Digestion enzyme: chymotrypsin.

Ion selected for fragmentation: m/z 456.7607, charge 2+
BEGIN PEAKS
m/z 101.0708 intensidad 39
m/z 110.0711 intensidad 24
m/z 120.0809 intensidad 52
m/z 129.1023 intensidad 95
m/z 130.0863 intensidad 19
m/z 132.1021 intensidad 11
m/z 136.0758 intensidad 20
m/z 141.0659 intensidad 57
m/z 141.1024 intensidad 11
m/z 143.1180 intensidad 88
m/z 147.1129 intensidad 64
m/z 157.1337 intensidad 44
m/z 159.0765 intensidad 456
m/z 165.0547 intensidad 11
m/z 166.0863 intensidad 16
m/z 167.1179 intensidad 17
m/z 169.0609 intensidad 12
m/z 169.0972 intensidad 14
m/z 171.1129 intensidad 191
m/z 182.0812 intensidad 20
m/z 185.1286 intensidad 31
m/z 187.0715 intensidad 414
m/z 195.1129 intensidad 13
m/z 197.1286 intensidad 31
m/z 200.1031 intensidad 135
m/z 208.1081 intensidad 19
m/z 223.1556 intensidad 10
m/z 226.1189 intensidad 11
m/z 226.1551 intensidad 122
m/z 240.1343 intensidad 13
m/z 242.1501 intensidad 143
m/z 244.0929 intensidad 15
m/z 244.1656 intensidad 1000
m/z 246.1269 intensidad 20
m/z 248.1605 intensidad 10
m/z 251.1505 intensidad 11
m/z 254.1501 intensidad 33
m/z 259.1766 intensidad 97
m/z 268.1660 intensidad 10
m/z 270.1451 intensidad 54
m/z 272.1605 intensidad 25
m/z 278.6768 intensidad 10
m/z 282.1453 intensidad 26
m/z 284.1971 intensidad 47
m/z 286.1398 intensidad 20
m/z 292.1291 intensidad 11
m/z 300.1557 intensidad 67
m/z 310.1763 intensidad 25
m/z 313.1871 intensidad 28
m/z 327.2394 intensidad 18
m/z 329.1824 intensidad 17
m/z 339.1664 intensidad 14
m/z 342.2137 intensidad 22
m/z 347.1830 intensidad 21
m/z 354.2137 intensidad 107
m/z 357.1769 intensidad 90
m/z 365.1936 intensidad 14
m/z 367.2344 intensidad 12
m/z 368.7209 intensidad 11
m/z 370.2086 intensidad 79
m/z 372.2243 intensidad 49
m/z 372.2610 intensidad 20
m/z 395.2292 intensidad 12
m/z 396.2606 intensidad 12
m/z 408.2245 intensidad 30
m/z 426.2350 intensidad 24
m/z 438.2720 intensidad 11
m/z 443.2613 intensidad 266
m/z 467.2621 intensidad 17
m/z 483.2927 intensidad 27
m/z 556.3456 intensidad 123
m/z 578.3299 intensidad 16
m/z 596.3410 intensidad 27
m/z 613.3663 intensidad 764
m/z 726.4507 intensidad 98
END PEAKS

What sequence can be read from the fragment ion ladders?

The precursor has m/z 456.7607 and charge 2+, which gives a neutral mass of 911.507 Da.

y ladder, read from the C-terminal end, beginning with water plus a proton (19.018):
y1 147.1129: +128.0951 = K
y2 244.1656: +97.0527 = P
y3 372.2243: +128.0587 = Q
y4 443.2613: +71.0370 = A
y5 556.3456: +113.0843 = L/I
y6 613.3663: +57.0207 = G
y7 726.4507: +113.0844 = L/I
Mass difference, last y ion to MH+: 186.06 = a gap, perhaps W, or A + D, or E + G

The b series is read from the N-terminus and starts from a proton (1.007):
b? 187.0715: +186.0642 = a gap, perhaps W, or A + D, or E + G
b? 300.1557: +113.0842 = L/I
b? 357.1769: +57.0212 = G

These singly charged ions give only part of the sequence: [186.0642 Da]LGLAQPK. L stands for leucine or isoleucine, which have the same mass.

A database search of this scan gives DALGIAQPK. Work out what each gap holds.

DA weighs 186.064, for the gap of 186.0642.
Total: 911.508 Da calculated, 911.507 Da from the precursor.

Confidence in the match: very high, 99%
Fragment assignments:
101.0708,imm(Q)
129.1023,y_1-H2O
130.0863,y_1-NH3
143.1180,int(LG-CO)
147.1129,y_1
157.1337,int(AL-CO)
159.0765,a_2
169.0609,b_2-H2O
171.1129,int(LG)
185.1286,int(AL)
187.0715,b_2
200.1031,int(AQ)
226.1189,int(QP)
226.1551,y_2-H2O
242.1501,int(ALG)
244.1656,y_2
272.1605,a_3
278.6768,y_5²⁺
282.1453,b_3-H2O
284.1971,int(LGI)
300.1557,b_3
313.1871,int(IAQ)
329.1824,a_4
339.1664,b_4-H2O
354.2137,y_3-H2O
357.1769,b_4
370.2086,int(GIAQ)
372.2243,y_3
426.2350,y_4-NH3
443.2613,y_4
556.3456,y_5
596.3410,y_6-NH3
613.3663,y_6
726.4507,y_7